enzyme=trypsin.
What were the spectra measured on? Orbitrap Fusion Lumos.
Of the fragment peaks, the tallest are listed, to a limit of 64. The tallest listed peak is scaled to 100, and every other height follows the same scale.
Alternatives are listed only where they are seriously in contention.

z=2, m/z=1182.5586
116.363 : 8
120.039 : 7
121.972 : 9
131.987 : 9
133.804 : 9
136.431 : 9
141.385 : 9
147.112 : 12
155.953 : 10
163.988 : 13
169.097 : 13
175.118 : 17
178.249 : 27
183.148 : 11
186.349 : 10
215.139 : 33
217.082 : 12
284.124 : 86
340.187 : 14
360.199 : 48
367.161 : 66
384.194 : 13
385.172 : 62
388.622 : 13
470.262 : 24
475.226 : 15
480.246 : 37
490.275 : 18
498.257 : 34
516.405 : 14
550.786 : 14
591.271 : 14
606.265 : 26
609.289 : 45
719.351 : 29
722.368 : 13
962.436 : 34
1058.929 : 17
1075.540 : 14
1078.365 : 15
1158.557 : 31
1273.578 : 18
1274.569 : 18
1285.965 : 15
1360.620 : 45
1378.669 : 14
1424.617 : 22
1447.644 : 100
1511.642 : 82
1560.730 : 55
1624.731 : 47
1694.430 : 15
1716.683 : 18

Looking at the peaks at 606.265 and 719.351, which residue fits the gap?
The difference is 113.086, which corresponds to leucine or isoleucine (L/I), residue mass 113.084.

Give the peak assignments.
- 175.118: y1 +R
- 360.199: y3 +AN
- 475.226: y4 +D
- 606.265: y5 +M
- 719.351: y6 +L
- 962.436: y8 +NE
- 1424.617: y12
- 1511.642: y13 +S
- 1624.731: y14 +I
- 340.187: b3 +ELP
- 1158.557: y10-64
- 1273.578: y11-64
- 1360.620: y12-64
- 1447.644: y13-64
- 1560.730: y14-64
- 609.289: b6-18
- 722.368: b7-18
- 215.139: a2
- 284.124: internal-PAD
- 385.172: internal-PADT
- 470.262: internal-INEL
- 498.257: internal-PADTI

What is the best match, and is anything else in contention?
ELPADTIISSDM(ox)INELMDANR, probability 0.99

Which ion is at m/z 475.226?
Ion: y4. m/z: 475.226. Corresponds to the last 4 residues (DANR), charge 1+.

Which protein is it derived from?
Cell division protein FtsA (ftsA, A0A2M8TW97), residues 94 to 114.

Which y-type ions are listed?
y1, y3, y4, y5, y6, y8, y12, y13 and y14.

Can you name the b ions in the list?
b3.